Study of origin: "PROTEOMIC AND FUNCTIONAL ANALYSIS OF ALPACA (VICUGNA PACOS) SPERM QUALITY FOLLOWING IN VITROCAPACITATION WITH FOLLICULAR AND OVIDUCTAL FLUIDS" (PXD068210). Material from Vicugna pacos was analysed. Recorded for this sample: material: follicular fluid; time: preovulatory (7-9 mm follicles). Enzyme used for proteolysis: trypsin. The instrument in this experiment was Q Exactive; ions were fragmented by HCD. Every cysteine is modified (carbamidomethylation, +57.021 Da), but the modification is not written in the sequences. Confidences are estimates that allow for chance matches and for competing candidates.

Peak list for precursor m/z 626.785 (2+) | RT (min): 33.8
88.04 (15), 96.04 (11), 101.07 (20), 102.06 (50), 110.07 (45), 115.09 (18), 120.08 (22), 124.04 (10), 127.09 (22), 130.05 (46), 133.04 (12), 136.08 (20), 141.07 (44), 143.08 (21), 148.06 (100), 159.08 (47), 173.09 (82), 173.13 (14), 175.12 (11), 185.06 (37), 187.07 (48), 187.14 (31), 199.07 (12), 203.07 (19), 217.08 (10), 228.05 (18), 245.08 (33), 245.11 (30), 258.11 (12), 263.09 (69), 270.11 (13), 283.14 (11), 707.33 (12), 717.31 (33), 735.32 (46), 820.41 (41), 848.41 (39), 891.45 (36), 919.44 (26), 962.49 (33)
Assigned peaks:
ion	m/z
y1	148.06
y2	263.09
b6	735.32
b7	848.41
b8	919.44
y1-H2O	130.05
y2-H2O	245.08
b6-H2O	717.31
a6	707.33
a7	820.41
a8	891.45
imm. D	88.04
imm. E	102.06
imm. F	120.08
imm. C(cam)	133.04
Candidates, best first: {"RPCFSSLAADE": "99%"}
Modified residues: only the fixed ones | Chemical formula: C52H81N15O19S | Calculated monoisotopic mass: 1251.5554 Da | Cleavages seen: 5 of 10 | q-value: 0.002 | Protein: Albumin (ALB, A0A6I9IHM8) | Protein positions: 508-518 | Species: Vicugna pacos | Cleavage: one end was not made by the enzyme